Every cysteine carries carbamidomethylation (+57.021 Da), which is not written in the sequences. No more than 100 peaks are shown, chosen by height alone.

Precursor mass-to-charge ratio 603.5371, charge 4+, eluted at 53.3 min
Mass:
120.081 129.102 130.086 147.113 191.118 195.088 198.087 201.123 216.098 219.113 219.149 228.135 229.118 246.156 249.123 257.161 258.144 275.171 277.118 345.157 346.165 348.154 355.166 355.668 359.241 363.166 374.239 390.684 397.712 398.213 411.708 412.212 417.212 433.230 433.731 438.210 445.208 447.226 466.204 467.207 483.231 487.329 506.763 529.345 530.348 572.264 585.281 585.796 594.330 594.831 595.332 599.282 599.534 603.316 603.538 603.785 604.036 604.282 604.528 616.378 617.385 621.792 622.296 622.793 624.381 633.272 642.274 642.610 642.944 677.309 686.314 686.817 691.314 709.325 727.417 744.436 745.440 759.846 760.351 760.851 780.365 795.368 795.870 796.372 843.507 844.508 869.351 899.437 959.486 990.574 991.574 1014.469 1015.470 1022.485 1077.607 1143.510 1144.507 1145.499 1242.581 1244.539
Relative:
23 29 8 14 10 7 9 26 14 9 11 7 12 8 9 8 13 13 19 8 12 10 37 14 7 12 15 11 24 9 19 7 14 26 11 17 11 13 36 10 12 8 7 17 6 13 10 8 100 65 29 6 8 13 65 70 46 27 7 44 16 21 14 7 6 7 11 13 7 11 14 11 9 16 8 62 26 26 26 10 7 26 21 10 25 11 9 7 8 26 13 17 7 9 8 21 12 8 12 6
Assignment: HGDGVKDIAFEVEDCDHIVQK
Chance of being right: 99%
Modified residues: only the fixed ones
Calculated monoisotopic mass: 2410.1223 Da
Intensity explained: 57%
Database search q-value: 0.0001
Protein: 4-hydroxyphenylpyruvate dioxygenase (Hpd, P49429)
Position in protein: 89-109
Species: Mus musculus
Residues whose order the peaks leave open: H1-G2, D3-V5, K6-D7, C15-D16
Peak assignments: 120.081 (immonium F), 129.102 (y1-H2O), 130.086 (y1-NH3), 147.113 (y1), 191.118 (int. AF-CO), 195.088 (b2), 201.123 (int. DI-CO), 219.113 (int. AF), 228.135 (int. VQ), 229.118 (int. DI), 249.123 (int. FE-CO), 257.161 (y2-H2O), 258.144 (y2-NH3), 275.171 (y2), 277.118 (int. FE), 346.165 (b7-H2O²⁺), 348.154 (int. AFE), 355.166 (b7²⁺), 355.668 (b7²⁺ M+1), 374.239 (y3), 411.708 (b8²⁺), 412.212 (b8²⁺ M+1), 438.210 (a5), 447.226 (b9²⁺), 466.204 (b5), 467.207 (b5 M+1), 487.329 (y4), 572.264 (y9²⁺), 585.281 (b11²⁺), 599.282 (parent-NH3⁴⁺), 599.534 (parent-NH3⁴⁺ M+1), 603.538 (parent⁴⁺), 603.785 (parent⁴⁺ M+1), 604.036 (parent⁴⁺ M+2), 604.282 (parent⁴⁺ M+3), 621.792 (y10²⁺), 622.296 (y10²⁺ M+1), 622.793 (y10²⁺ M+2), 624.381 (y5), 642.274 (b17³⁺), 642.610 (b17³⁺ M+1), 642.944 (b17³⁺ M+2), 677.309 (y11-H2O²⁺), 686.314 (y11²⁺), 686.817 (y11²⁺ M+1), 691.314 (b7-H2O), 709.325 (b7), 759.846 (y12²⁺), 760.351 (y12²⁺ M+1), 760.851 (y12²⁺ M+2), 795.368 (y13²⁺), 795.870 (y13²⁺ M+1), 796.372 (y13²⁺ M+2), 899.437 (y7), 1014.469 (y8), 1015.470 (y8 M+1), 1143.510 (y9), 1144.507 (y9 M+1), 1242.581 (y10)
Another precursor seems to contribute: QSFVQSGLLAR [z=2] - 216.098 (b2), 246.156 (y2), 359.241 (y3), 363.166 (b3), 529.345 (y5), 616.378 (y6), 744.436 (y7), 843.507 (y8), 990.574 (y9), 1077.607 (y10)

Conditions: Material from Mus musculus was analysed. Experimental condition: material: liver; time: adult; extract: 80S ribosome (monosome) proteins. The digest was prepared with trypsin. Spectra from Orbitrap Fusion Lumos, fragmentation method HCD.